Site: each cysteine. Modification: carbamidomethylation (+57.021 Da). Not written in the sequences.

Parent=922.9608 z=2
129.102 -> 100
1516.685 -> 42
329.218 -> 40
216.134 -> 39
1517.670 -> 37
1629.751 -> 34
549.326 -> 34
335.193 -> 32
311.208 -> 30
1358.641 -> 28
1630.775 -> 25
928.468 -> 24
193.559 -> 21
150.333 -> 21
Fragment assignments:
y3+ +TSK 335.193
y5+ +TI 549.326
y8+ +SYE 928.468
y12+ 1358.641
b2+ +SK 216.134
b3+ +L 329.218
y1-H2O+ 129.102
b3-H2O+ 311.208
Rank 1: SKLSADDVTSYETITSK
Certainty: highly likely
Formula: C78H129N19O32
Calculated monoisotopic mass: 1843.9051 Da
Error: +1.1 ppm
Cleavages seen: 6 of 16
Protein match: Maltose/maltodextrin ABC transporter, sugar-binding protein MalX (malX, Q8DT28)
Position in protein: 153-169
Taxon: Streptococcus mutans
Neutral mass: 1843.907 Da
Residues the ladder does not order: S1-K2, S4-A5, D6-T9, S10-E12, T13-I14, T15-K17

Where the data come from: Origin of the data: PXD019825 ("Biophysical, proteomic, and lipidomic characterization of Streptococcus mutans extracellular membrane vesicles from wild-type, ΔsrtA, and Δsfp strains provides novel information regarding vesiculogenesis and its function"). Taxon: Streptococcus mutans serotype C. Sample conditions: material: cytoplasmic membrane; medium: Terleckyj defined medium; genotype: sfp deletion. Digest: trypsin. Mass spectrometer: Q Exactive HF.